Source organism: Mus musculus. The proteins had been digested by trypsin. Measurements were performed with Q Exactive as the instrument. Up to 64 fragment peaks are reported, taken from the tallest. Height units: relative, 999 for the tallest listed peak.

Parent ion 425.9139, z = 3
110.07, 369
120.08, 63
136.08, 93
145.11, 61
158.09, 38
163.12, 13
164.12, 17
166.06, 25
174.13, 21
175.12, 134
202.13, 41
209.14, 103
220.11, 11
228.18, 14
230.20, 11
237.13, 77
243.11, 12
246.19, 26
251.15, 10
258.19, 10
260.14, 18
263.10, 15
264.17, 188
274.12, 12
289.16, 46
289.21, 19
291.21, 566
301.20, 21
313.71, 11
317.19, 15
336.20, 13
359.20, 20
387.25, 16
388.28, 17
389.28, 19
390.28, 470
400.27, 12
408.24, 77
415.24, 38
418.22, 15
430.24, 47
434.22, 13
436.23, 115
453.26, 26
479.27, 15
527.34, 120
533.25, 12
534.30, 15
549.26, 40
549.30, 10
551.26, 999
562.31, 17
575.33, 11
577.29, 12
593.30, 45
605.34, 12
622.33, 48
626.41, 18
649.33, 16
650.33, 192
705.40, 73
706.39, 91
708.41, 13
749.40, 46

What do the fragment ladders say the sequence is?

For the precursor at m/z 425.9139 in charge state 3+, the neutral mass is 1274.720 Da.

y fragments, read from the C-terminus, starting with one water and one proton (19.018):
y1 291.21: +272.19 = K(+144.10)
y2 390.28: +99.07 = V
y3 527.34: +137.06 = H
y4 626.41: +99.07 = V
Difference between MH+ and the last y ion: 649.32 = an unassigned stretch

b series, read from the N-terminus, beginning at a proton (1.007):
b1 202.13: +201.12 = G with the terminal +144.10
b2 289.16: +87.03 = S
b3 436.23: +147.07 = F
b4 551.26: +115.03 = D
b5 650.33: +99.07 = V
b6 749.40: +99.07 = V
Delta (MH+ - H2O - last b): 508.32 = an unassigned stretch

The matched peptide is (+144.10)-GSFDVVHVK(+144.10), calculated mass 1274.723 Da.

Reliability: almost certain
Peak labels: 291.21 -> y1; 390.28 -> y2; 527.34 -> y3; 264.17 -> y3^2+; 626.41 -> y4; 313.71 -> y4^2+; 202.13 -> b1; 289.16 -> b2; 436.23 -> b3; 551.26 -> b4; 650.33 -> b5; 749.40 -> b6; 418.22 -> b3-H2O; 533.25 -> b4-H2O; 174.13 -> a1; 408.24 -> a3; 622.33 -> a5; 209.14 -> VH-CO internal; 237.13 -> VH internal; 263.10 -> FD internal; 336.20 -> VVH internal; 110.07 -> Imm-H; 120.08 -> Imm-F; 145.11 -> intact tag